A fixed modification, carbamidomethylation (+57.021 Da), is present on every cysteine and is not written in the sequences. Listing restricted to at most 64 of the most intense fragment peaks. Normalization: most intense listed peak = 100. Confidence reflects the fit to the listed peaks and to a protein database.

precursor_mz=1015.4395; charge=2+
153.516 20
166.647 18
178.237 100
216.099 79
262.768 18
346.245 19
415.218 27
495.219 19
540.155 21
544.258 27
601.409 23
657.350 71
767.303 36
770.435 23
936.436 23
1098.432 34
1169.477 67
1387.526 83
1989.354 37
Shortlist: {"SQLNSLSMAMEASSDDDTK": 0.90}
Monoisotopic mass: 2028.8616 Da
Mass error: +1.4 ppm
Backbone bonds with an ion: 5 of 18
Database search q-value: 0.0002
Organism: Trichoplusia ni
Measured neutral mass: 2028.864 Da
Assigned peaks: 1387.526 y(13)+, 216.099 b(2)+, 1169.477 y(11)+, 767.303 y(7)+, 1098.432 y(10)+

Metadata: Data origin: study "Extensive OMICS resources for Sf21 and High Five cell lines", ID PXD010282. Organisms in this study: Spodoptera frugiperda and Trichoplusia ni. The sample: strain: High Five; material: cells; extract: tryptic peptides, high pH reversed-phase prefractionated; method: MaxQuant Andromeda peak list, HCD FTMS. Cleaved with trypsin. Peaks come from MaxQuant's processed lists, in which most multiply charged fragments are given as 1+.